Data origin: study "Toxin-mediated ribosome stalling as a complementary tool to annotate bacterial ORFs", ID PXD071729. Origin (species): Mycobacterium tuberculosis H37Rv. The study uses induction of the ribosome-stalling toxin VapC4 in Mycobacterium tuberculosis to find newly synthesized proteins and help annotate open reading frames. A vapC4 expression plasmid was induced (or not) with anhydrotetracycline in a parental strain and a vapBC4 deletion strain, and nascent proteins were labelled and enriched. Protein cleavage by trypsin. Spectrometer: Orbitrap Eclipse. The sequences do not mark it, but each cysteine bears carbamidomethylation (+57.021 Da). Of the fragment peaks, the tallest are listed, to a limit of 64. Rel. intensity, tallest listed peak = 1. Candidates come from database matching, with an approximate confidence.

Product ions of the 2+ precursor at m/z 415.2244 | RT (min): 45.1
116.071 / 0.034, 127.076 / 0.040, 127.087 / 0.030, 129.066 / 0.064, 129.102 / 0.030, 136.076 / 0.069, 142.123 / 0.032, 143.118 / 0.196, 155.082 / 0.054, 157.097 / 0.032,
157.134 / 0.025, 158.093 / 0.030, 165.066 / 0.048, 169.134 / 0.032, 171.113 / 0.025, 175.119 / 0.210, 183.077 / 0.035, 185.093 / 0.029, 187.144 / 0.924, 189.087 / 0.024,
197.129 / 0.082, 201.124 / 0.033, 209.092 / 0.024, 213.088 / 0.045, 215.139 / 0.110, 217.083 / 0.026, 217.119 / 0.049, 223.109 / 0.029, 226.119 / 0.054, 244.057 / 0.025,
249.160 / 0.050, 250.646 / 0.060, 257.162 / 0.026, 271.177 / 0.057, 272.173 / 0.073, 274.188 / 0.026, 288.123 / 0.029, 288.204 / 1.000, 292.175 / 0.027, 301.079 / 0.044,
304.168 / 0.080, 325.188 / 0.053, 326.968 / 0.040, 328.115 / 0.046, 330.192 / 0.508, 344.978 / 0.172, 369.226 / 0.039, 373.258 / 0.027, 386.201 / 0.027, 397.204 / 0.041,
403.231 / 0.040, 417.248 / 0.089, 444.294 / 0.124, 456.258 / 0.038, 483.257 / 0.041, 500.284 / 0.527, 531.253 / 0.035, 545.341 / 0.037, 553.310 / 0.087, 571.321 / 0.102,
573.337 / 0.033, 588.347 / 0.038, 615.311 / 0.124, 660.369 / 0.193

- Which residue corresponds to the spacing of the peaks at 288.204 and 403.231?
  The step is 115.027; aspartate (D) has residue mass 115.027 and matches it.

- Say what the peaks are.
  y1-NH3 at 158.09 | y1 at 175.12 | internal-DP-CO at 185.09 | a2 at 187.14 | b2-H2O at 197.13 | internal-DP at 213.09 | b2 at 215.14 | y4++ at 250.65 | y2-NH3 at 271.18 | y2 at 288.20 | internal-DPD at 328.12 | y3-NH3 at 386.20 | y3 at 403.23 | y4-NH3 at 483.26 | y4 at 500.28 | y5 at 615.31

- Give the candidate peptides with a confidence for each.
  1. TLDPDIR (99%)

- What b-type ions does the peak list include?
  b2.

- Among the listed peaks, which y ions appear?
  y1, y2, y3, y4 and y5.

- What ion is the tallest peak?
  The ion y2 gives the peak at m/z 288.204; it corresponds to the last 2 residues (IR), charge 1+.